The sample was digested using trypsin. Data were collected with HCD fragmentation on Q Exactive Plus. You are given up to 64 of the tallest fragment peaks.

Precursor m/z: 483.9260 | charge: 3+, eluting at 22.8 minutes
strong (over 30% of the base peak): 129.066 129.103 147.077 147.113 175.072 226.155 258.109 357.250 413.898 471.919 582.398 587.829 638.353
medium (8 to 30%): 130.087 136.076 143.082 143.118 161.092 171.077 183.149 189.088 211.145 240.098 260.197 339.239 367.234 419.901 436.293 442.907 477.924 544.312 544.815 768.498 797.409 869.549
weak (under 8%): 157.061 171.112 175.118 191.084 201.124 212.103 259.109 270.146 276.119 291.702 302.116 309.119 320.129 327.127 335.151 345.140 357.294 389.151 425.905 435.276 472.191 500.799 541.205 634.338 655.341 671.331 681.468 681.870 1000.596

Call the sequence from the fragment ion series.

The neutral mass is 1448.756 Da for the 3+ precursor at m/z 483.9260.

y series read C-terminus first; origin at water plus a proton (19.018):
y1 147.113: +128.095 = K
y2 260.197: +113.084 = L/I
y3 357.250: +97.053 = P
y5 582.398: +225.148 = a mass that would fit K + P
y6 681.468: +99.070 = V
y7 768.498: +87.030 = S
y8 869.549: +101.051 = T
y9 1000.596: +131.047 = M
Delta (MH+ - last y): 449.17 = unidentified residues

b ions read from the N-terminal end; the starting point is a proton (1.007):
b2 175.072: +174.065 = perhaps S + S
b3 276.119: +101.047 = T

b 276.119 plus y 1000.596 differs from the neutral mass plus two protons by 174.06 = perhaps S + S

Putting the steps together: {174.065}T{174.06}MTSV{225.148}PLK. This is not a full sequence. Mass does not tell L from I, so L stands for either.

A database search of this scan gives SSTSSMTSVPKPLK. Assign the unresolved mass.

174.065: SS, 174.064 by calculation
174.06: SS, 174.064 by calculation
225.148: PK, 225.148 by calculation
Calculated mass 1448.754 Da; observed 1448.756 Da.

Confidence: 0.99
Marked peaks:
147.11  y1
260.20  y2
357.25  y3
582.40  y5
291.70  y5++
681.47  y6
768.50  y7
869.55  y8
435.28  y8++
1000.60  y9
500.80  y9++
544.31  y10++
587.83  y11++
638.35  y12++
425.91  y12+++
681.87  y13++
175.07  b2
276.12  b3
129.10  y1-H2O
130.09  y1-NH3
339.24  y3-H2O
157.06  b2-H2O
258.11  b3-H2O
345.14  b4-H2O
147.08  a2
477.92  precursor-H2O+++
161.09  int(ST-CO)
171.08  int(ST-H2O)
183.15  int(PL-CO)
189.09  int(ST)
211.15  int(PL)
226.16  int(PK)
302.12  int(SMT-H2O)
320.13  int(SMT)
436.29  int(PKPL)
544.82  y10++ M+1